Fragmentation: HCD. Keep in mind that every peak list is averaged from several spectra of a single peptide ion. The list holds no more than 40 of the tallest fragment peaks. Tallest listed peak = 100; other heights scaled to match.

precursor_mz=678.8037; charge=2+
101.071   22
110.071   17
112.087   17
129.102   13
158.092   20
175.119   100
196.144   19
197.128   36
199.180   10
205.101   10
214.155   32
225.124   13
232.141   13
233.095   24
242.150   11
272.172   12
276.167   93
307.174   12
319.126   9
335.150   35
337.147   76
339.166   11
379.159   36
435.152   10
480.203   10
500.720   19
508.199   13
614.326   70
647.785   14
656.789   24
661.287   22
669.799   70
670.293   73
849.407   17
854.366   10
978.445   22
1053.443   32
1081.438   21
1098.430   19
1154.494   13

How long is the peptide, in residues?
Number of residues: 11.

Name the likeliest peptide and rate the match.
QLDETSQQETR and a sodium ion in place of a proton (+21.982 Da), position not fixed by the fragments
Probability: 99%
Could also be: nothing close

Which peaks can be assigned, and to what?
ion	m/z
a1	101.071
imm. R-NH3	112.087
y1-NH3	158.092
y1	175.119
a2	214.155
b2-NH3	225.124
b2	242.150
y2	276.167
b3	379.159
a4	480.203
b4	508.199
p-H2O²⁺	669.799
p-NH3²⁺	670.293
y7	849.407
y8	978.445
a9	1053.443
b9	1081.438
y9-NH3	1098.430

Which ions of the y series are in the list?
y1, y2, y7 and y8.